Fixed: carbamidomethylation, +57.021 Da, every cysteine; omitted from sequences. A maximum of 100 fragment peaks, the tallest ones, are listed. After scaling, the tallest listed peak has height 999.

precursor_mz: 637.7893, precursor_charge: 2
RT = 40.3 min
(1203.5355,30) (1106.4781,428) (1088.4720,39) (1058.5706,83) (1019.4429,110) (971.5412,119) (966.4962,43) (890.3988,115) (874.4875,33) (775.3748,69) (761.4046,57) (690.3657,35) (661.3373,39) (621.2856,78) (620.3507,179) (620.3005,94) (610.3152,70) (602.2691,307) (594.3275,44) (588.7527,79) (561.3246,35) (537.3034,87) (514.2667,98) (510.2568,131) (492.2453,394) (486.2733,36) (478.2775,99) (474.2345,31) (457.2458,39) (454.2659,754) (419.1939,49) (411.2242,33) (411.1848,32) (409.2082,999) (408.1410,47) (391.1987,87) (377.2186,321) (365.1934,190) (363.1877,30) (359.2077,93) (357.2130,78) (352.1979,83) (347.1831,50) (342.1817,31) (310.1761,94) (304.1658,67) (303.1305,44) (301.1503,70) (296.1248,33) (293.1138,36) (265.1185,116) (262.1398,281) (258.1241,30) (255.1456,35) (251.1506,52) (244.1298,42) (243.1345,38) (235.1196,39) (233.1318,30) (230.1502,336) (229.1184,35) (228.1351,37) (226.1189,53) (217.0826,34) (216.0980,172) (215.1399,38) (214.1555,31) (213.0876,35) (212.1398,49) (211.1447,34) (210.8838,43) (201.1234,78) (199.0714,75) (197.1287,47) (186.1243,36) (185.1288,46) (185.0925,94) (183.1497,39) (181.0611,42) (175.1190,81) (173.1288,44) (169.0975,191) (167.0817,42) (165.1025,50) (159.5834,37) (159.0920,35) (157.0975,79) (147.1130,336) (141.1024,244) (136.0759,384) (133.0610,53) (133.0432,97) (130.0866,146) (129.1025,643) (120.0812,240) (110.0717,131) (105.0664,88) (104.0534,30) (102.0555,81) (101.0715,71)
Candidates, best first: {"APSEDNFGFYK": 0.99}
Modifications: none
Formula: C59H79N13O19
Mass error: +2.0 ppm
Backbone bonds with an ion: 10 of 10
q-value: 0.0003
From protein: Uncharacterized protein LOC116295620 isoform X1 (LOC116295620, A0A6P8I381)
Order not shown by the fragments: none
Annotation: y1-H2O = 129.1025; y9 = 1106.4781; Y immonium = 136.0759; y1 = 147.1130; y10²⁺ = 602.2691; a2 = 141.1024; F immonium = 120.0812; b2 = 169.0975; y1-NH3 = 130.0866; y7 = 890.3988; y8 = 1019.4429; y4 = 514.2667; y2 = 310.1761; E immonium = 102.0555; y6 = 775.3748; y5 = 661.3373; y9-H2O = 1088.4720; y3 = 457.2458; a3 = 228.1351; y10 = 1203.5355

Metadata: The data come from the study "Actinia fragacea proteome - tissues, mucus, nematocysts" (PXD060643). Material from Actinia fragacea was analysed. For digestion, trypsin was used. Tandem mass spectra were obtained on Q Exactive HF by means of HCD fragmentation.